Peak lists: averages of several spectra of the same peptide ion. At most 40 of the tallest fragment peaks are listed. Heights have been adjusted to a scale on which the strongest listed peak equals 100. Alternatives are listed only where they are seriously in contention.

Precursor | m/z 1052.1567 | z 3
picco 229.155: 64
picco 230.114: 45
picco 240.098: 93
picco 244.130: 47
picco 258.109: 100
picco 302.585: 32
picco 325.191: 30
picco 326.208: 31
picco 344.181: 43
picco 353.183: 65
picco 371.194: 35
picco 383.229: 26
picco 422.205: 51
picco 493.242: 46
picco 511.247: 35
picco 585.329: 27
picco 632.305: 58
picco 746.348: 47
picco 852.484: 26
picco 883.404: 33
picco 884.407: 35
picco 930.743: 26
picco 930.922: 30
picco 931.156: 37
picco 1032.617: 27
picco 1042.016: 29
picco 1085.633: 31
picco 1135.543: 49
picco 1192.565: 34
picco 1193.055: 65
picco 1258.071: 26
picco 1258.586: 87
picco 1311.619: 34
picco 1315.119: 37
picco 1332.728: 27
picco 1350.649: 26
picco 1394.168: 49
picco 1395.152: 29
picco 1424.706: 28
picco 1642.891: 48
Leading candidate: E[Glu->pyro-Glu]QLSALM[Oxidation]DGETLDSELLN[Deamidated]ELAHNPEMQK
Chance of being right: 0.80
Not ruled out: E[Glu->pyro-Glu]QLSALM[Oxidation]DGETLDSELLNELAHN[Deamidated]PEMQK, 0.10
Too few site-determining ions to place the modification firmly.
Protein match: Anti-sigma-E factor RseA (rseA, P0AFX7)
Location: 4-31
Species: Escherichia coli
Peak annotations for the leading candidate: {"b2": 240.098, "y21++ isotope": 1193.055, "b3": 353.183, "y5": 632.305, "b4-H2O": 422.205, "y6": 746.348, "b5-H2O": 493.242, "int(ETL)": 344.181, "b5": 511.247, "y7 isotope": 884.407, "y21++": 1192.565, "y11": 1311.619, "y7": 883.404, "a3": 325.191, "y18++": 1042.016, "y12": 1424.706}

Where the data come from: The specimen is from Escherichia coli. Ion dissociation was performed by HCD.